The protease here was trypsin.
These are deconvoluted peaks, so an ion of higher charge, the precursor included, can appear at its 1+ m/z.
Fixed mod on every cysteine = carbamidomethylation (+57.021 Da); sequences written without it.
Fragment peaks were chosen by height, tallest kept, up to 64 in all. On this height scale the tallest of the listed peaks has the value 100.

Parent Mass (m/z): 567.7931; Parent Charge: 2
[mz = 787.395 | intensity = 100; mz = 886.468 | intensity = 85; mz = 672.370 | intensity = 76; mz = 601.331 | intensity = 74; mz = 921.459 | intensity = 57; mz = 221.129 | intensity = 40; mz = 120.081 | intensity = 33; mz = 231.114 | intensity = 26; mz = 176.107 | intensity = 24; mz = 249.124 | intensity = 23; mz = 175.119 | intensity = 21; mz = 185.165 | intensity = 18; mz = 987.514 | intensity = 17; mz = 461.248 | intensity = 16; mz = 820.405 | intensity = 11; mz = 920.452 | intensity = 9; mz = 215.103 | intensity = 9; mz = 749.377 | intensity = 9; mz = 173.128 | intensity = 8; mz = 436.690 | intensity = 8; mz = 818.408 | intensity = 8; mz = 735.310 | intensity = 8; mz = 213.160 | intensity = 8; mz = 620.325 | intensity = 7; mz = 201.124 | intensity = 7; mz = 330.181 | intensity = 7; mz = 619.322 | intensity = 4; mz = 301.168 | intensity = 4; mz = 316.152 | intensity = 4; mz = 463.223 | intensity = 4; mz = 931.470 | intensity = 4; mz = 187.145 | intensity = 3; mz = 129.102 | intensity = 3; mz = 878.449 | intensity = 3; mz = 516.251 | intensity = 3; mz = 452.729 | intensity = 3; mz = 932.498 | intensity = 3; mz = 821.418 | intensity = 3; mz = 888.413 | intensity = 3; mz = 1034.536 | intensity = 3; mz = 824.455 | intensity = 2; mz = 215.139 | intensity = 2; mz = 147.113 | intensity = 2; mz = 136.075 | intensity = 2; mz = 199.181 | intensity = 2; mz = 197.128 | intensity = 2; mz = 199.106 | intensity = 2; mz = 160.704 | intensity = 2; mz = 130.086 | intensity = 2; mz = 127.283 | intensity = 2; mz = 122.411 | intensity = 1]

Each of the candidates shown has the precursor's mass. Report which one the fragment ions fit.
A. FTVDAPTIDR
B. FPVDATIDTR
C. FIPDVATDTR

FTVDAPTIDR, choice A. Ion types: b and y; matched: 9 for A, 2 for B and 2 for C.

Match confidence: 99%
Fragment matches: 175.119 [y1]; 601.331 [y5]; 301.168 [y5²⁺]; 672.370 [y6]; 787.395 [y7]; 886.468 [y8]; 987.514 [y9]; 249.124 [b2]; 463.223 [b4]; 231.114 [b2-H2O]; 330.181 [b3-H2O]; 516.251 [b5-H2O]; 221.129 [a2]; 173.128 [internal-TV-CO]; 187.145 [internal-TI-CO]; 197.128 [internal-TI-H2O]; 201.124 [internal-TV]; 215.103 [internal-VD]; 215.139 [internal-TI]; 316.152 [internal-TVD]; 120.081 [Imm-F]